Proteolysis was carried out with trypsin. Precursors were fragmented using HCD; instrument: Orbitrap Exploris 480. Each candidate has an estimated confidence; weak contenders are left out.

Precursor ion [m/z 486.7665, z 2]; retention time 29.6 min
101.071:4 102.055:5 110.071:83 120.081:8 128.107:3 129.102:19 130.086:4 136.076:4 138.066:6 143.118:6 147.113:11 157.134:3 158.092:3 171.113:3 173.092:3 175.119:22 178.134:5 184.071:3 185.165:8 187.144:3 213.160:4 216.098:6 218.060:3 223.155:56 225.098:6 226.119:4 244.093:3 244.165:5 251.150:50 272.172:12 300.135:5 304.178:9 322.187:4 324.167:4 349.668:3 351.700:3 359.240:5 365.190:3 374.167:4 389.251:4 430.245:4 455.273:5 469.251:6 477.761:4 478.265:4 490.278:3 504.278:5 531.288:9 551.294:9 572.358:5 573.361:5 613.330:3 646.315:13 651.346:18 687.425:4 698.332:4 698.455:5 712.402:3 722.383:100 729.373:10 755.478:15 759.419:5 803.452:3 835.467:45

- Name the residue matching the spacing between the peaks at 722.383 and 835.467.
  Observed 113.084, residue mass 113.084, matched to leucine or isoleucine (L/I).

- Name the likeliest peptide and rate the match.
  HLAFLSER
Assignment confidence: 99%

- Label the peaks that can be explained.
  102.06 = E immonium | 110.07 = H immonium | 120.08 = F immonium | 158.09 = y1-NH3 | 175.12 = y1 | 223.16 = a2 | 251.15 = b2 | 304.18 = b3-H2O | 322.19 = b3 | 374.17 = y3-NH3 | 469.25 = b4 | 477.76 = prec-H2O++ | 478.27 = prec-H2O++ isotope | 504.28 = y4 | 651.35 = y5 | 722.38 = y6 | 835.47 = y7
Looks chimeric with: SHVINM[Oxidation]LDGDALR, 3+, precursor 486.24. Ions: 225.10 = b2 | 324.17 = b3 | 359.24 = y3 | 531.29 = y5 | 551.29 = b5 | 646.32 = y6 | 698.33 = b6